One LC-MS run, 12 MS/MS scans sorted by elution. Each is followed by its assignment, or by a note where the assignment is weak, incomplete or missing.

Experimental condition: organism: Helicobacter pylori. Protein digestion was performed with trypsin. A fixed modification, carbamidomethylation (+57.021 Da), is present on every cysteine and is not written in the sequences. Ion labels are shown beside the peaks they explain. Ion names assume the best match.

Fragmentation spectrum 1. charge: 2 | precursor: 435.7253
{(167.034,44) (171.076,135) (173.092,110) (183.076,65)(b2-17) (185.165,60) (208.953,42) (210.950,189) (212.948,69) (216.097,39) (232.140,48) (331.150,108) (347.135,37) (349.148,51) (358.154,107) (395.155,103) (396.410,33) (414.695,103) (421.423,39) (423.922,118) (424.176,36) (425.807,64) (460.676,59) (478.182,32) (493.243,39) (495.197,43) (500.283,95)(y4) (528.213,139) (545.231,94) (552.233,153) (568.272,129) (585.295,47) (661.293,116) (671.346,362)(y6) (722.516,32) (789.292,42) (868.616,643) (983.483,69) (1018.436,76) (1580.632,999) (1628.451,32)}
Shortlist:
1. AQGNPIDR, probability 90%
Mods: none
Precursor error: +0.6 ppm
Backbone bonds with an ion: 2 of 7
Species: Helicobacter pylori
Residues whose order the peaks leave open: A1-Q2, G3-N4, P5-R8

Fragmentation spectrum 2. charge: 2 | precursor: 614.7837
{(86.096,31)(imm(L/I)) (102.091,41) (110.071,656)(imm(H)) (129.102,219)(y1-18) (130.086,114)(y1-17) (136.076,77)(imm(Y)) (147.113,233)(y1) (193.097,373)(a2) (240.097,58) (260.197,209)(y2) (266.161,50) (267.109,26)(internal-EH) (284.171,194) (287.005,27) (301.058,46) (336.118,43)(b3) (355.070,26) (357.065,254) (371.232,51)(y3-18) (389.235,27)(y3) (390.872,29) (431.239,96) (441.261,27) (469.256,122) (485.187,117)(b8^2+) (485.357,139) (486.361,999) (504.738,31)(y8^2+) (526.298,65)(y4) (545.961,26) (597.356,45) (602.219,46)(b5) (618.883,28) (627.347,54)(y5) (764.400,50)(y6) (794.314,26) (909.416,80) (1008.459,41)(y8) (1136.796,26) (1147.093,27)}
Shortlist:
1. GYDEHTHELK, probability 99%
Mods: none
Precursor error: +0.7 ppm
Backbone bonds with an ion: 8 of 9
Residues whose order the peaks leave open: G1-Y2

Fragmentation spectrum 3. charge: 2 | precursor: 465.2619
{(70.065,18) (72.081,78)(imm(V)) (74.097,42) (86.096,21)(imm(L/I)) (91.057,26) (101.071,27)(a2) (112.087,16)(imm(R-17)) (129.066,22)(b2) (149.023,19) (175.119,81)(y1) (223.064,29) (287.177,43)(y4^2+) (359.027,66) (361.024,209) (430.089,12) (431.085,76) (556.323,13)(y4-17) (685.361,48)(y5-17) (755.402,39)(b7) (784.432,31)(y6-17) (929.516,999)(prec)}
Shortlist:
1. GAVERLER, probability 90%
Mods: none
Precursor error: +0.2 ppm
Backbone bonds with an ion: 3 of 7
Species: Helicobacter pylori
Residues whose order the peaks leave open: G1-A2, V3-E4, R5-E7

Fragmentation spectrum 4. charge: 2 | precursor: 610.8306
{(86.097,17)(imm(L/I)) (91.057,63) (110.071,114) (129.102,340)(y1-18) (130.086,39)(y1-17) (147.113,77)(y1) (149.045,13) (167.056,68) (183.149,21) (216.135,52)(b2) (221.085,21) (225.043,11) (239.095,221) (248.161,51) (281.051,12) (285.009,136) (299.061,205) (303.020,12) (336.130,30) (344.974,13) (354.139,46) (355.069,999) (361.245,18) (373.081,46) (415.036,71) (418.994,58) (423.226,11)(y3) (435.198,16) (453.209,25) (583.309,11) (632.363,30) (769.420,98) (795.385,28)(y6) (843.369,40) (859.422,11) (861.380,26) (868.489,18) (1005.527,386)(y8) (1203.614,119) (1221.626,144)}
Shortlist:
1. SKPLKEDFEK, probability 90%
Mods: none
Precursor error: +1.5 ppm
Backbone bonds with an ion: 4 of 9
Species: Helicobacter pylori
Residues whose order the peaks leave open: S1-K2, P3-L4, K5-D7, F8-E9
Further peaks fit a co-eluting peptide: ESHVHGVDITK, 2+, precursor 611.31. Ions: y2 = 248.161, b3 = 354.139, y3 = 361.245, b4 = 453.209, y6 = 632.363, y7 = 769.420, y8 = 868.489

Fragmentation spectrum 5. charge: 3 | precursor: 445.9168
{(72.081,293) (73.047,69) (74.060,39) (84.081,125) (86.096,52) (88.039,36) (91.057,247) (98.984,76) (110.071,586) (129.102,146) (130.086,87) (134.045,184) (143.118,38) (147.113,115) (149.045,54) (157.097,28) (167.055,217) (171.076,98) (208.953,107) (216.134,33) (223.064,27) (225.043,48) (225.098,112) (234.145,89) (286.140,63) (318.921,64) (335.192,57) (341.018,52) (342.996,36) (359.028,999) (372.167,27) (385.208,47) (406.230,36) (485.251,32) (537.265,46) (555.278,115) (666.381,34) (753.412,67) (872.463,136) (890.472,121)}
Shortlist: unidentified

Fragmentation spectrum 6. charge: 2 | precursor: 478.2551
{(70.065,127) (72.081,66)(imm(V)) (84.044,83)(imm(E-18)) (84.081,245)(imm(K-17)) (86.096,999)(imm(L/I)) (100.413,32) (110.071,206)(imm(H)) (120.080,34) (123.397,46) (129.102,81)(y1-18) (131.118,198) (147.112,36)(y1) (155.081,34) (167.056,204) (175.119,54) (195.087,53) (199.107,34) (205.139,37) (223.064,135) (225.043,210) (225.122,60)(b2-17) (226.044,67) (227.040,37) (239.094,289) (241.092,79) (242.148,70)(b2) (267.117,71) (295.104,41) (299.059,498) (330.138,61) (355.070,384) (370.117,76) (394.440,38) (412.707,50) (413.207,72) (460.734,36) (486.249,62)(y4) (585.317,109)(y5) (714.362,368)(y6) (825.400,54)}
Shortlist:
1. QLEVMAHK, probability 95%
Mods: none
Precursor error: -0.0 ppm
Backbone bonds with an ion: 4 of 7
Species: Helicobacter pylori
Residues whose order the peaks leave open: Q1-L2, M5-H7

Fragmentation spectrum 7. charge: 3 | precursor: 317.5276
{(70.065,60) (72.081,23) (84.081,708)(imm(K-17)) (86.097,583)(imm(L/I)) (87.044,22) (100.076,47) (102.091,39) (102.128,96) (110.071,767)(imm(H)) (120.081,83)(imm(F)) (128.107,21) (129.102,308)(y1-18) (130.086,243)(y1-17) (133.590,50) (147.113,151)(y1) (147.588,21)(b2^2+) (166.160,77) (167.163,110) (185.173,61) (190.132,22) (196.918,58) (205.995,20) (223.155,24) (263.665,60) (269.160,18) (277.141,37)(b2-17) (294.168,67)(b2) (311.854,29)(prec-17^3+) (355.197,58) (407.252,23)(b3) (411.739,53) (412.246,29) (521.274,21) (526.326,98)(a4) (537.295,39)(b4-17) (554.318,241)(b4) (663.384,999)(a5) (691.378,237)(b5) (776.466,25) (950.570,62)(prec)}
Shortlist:
1. HRLFHLK, probability 98%
Mods: none
Precursor error: -0.0 ppm
Backbone bonds with an ion: 5 of 6
Residues whose order the peaks leave open: H1-R2

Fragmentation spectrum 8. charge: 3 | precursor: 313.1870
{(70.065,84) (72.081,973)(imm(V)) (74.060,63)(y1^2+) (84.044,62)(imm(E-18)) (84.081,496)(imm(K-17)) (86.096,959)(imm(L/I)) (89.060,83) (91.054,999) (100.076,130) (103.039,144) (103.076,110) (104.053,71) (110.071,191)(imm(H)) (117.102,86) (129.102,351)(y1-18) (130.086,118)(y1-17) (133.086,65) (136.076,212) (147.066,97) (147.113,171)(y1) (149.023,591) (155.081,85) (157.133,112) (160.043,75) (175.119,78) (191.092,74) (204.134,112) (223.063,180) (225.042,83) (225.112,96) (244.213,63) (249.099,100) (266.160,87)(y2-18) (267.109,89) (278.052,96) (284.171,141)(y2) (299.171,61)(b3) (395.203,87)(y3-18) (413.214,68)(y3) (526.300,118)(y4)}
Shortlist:
1. VQALLEHK, probability 98%
Mods: none
Precursor error: -0.1 ppm
Backbone bonds with an ion: 5 of 7
Species: Helicobacter pylori
Residues whose order the peaks leave open: V1-A3

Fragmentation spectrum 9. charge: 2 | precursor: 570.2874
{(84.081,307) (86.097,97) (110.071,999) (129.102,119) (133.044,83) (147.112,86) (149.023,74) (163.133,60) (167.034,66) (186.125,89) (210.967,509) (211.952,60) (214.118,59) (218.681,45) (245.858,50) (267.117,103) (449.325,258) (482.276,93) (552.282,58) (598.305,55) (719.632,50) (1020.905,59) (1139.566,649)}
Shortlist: unassigned

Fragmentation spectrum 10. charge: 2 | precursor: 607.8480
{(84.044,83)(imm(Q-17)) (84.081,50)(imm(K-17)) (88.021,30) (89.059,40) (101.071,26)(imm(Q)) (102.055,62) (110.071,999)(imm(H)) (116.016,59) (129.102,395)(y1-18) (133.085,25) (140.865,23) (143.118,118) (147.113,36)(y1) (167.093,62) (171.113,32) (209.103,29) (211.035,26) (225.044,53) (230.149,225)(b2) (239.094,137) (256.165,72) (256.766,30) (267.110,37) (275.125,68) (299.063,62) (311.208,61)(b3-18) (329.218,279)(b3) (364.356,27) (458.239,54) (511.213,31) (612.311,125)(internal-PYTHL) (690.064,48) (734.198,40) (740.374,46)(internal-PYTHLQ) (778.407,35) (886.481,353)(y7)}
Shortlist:
1. TKVPYTHLQK, probability 90%
Mods: none
Precursor error: -0.4 ppm
Backbone bonds with an ion: 3 of 9
Species: Helicobacter pylori
Residues whose order the peaks leave open: T1-K2, P4-Q9

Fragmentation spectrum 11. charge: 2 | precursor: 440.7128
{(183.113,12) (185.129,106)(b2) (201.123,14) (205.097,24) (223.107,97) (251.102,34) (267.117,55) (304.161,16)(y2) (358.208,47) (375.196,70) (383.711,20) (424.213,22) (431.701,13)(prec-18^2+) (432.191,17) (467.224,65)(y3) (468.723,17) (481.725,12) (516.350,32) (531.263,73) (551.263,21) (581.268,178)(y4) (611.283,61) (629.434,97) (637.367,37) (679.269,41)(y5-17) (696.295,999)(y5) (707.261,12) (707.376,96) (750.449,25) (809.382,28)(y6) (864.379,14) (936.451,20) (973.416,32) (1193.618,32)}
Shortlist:
1. ALDNYER, probability 99%
Mods: none
Precursor error: +2.7 ppm
Backbone bonds with an ion: 5 of 6
Species: Helicobacter pylori
Residues whose order the peaks leave open: E6-R7

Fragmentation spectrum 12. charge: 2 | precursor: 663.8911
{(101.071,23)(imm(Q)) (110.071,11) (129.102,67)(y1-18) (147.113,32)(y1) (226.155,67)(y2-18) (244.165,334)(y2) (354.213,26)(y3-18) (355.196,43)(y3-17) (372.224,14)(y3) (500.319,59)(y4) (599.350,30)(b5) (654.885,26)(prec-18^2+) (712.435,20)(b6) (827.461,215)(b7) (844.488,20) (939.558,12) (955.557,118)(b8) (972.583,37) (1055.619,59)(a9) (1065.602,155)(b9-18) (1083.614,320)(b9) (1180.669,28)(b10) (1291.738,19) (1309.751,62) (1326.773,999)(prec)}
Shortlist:
1. RIISEIDKQPK, probability 99%
Mods: none
Precursor error: +0.7 ppm
Backbone bonds with an ion: 6 of 10
Species: Helicobacter pylori
Residues whose order the peaks leave open: R1-E5